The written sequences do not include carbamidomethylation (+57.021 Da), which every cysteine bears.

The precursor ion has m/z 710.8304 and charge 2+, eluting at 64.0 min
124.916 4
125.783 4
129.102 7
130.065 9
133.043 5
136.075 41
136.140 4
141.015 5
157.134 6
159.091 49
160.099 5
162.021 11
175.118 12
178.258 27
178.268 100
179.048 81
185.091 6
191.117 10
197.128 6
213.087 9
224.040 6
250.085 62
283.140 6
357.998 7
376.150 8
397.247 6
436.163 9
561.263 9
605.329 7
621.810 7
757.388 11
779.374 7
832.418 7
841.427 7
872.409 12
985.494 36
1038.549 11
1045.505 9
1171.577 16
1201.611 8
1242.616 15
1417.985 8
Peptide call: DPYGKPVDLWAC (leaning, 80%); DPYGKPVDIWAC (doubtful, 20%)
Neutral mass: 1419.646 Da
Peak assignments for the leading candidate: 179.05 [y1] | 250.09 [y2] | 159.09 [immonium W] | 136.08 [immonium Y] | 985.49 [b9] | 1171.58 [b10] | 1242.62 [b11] | 872.41 [b8] | 757.39 [b7] | 213.09 [b2] | 561.26 [b5] | 1045.51 [y9] | 436.16 [y3] | 376.15 [b3] | 621.81 [b11 2+] | 185.09 [a2] | 197.13 [int PV] | 133.04 [immonium C(cam)]

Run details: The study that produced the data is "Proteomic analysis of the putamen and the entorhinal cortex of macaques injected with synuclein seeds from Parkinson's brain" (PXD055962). Sample conditions: organism: Papio (baboon). The digesting enzyme was trypsin. Data were collected with HCD fragmentation on Orbitrap Fusion Lumos.